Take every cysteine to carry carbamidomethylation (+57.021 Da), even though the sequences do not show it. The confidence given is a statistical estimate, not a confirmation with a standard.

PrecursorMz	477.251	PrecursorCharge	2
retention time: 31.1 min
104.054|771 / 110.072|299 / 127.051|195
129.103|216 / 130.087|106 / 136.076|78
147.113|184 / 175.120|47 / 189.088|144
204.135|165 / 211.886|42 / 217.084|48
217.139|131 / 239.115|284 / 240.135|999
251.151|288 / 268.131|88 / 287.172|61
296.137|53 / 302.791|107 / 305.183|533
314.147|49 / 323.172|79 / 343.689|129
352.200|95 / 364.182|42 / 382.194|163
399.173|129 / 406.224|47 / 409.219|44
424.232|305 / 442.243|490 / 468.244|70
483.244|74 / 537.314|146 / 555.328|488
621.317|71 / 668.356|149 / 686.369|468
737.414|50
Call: N(-nh3)GLMLHTGK
Estimated confidence: fair, 70%
Fragment matches:
  104.054 M immonium
  110.072 H immonium
  127.051 a2+
  129.103 y1-H2O+
  130.087 y1-NH3+
  147.113 y1+
  204.135 y2+
  239.115 internal HT
  240.135 a3+
  251.151 internal LH
  268.131 b3+
  287.172 y3-H2O+
  296.137 internal HTG
  305.183 y3+
  343.689 y6++
  352.200 internal LHT
  382.194 internal MLH
  399.173 b4+
  409.219 internal LHTG
  424.232 y4-H2O+
  442.243 y4+
  468.244 precursor-H2O++
  483.244 internal MLHT
  537.314 y5-H2O+
  555.328 y5+
  668.356 y6-H2O+
  686.369 y6+

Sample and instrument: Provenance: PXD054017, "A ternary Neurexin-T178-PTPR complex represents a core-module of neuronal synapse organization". Species listed for the study: Mus musculus and Rattus norvegicus. Multi-epitope affinity purifications with many antibodies against synaptic proteins, using solubilized mouse brain membranes, were analysed by label-free MS to map trans-synaptic protein networks; IgG and target-knockout APs serve as negative controls. Knockdown of the tetraspanin T178B in cultured neurons tested its role in the Neurexin-T178-PTPR core module. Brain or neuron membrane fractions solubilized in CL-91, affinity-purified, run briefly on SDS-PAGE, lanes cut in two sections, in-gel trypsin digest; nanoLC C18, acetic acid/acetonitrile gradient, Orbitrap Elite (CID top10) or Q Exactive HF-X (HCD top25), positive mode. Digestion of the proteins employed trypsin. Fragmentation was done with HCD.